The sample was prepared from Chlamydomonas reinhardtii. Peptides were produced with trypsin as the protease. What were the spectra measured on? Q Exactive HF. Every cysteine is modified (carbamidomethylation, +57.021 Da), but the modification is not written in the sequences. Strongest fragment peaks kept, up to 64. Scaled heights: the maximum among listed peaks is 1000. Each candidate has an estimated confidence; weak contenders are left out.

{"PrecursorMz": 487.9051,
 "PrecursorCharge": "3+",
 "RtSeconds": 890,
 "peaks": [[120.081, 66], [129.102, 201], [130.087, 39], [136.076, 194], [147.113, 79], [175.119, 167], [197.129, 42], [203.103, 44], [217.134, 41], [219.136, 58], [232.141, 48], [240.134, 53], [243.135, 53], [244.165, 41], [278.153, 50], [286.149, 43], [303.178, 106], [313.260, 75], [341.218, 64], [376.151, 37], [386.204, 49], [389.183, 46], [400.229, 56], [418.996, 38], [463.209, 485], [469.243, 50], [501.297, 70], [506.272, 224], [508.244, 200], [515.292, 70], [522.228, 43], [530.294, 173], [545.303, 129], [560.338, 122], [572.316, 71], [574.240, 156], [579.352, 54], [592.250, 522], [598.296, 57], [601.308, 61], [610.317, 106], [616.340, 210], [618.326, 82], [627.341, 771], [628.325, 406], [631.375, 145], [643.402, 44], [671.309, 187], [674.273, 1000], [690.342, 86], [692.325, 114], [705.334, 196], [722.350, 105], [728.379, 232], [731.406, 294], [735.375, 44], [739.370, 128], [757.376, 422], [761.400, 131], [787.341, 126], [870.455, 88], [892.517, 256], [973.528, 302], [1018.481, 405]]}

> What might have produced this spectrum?
KEQLEELECAGR
P(correct): 99%

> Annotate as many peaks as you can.
175.119  y1
232.141  y2
303.178  y3
463.209  y4
592.250  y5
705.334  y6
386.204  b3
628.325  b5
757.376  b6
870.455  b7
286.149  y3-NH3
574.240  y5-H2O
240.134  b2-H2O
610.317  b5-H2O
739.370  b6-H2O

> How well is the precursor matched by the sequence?
With a calculated m/z of 487.9049, the error comes to +0.4 ppm.

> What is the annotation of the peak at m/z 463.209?
The signal at m/z 463.209 is annotated y4: the last 4 residues (CAGR), charge 1+.